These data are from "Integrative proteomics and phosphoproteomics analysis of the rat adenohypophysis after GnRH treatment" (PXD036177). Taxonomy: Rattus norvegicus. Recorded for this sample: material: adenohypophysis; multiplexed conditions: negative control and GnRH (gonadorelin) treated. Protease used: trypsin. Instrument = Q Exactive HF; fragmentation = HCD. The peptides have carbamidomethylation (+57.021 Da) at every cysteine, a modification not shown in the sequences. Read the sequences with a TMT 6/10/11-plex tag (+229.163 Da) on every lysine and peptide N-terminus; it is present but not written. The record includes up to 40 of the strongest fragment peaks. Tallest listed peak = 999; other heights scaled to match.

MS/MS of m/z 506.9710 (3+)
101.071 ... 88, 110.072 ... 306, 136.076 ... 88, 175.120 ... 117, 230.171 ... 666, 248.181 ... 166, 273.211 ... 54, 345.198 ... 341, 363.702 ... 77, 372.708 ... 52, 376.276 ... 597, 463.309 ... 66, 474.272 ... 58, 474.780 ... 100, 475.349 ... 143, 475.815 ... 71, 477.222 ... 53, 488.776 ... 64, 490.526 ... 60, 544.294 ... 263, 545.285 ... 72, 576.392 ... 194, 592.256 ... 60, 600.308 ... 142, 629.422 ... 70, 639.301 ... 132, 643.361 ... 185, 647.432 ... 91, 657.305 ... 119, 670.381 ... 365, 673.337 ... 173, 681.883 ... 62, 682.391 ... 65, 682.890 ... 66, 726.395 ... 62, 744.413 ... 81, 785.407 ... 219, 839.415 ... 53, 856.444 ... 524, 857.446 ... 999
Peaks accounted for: {"376.276": "y1 +K", "475.349": "y2 +V", "576.392": "y3 +T", "647.432": "y4 +A", "544.294": "b3 +QGE", "643.361": "b4 +V", "744.413": "b5 +T", "629.422": "y4-H2O", "726.395": "b5-H2O", "101.071": "Imm-Q", "230.171": "intact tag"}
Assignment: QGEVTQATVK (99%)
Elemental formula: C60[13C]8H117N15[15N]2O21
Theoretical neutral mass: 1517.8819 Da
Precursor error: +6.1 ppm
Bond coverage: 7 of 9
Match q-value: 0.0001
From protein: FYVE and coiled-coil domain-containing protein 1 (Fyco1, D3Z9D2)
Residues: 300-309
Species: Rattus norvegicus
Neutral mass: 1517.891 Da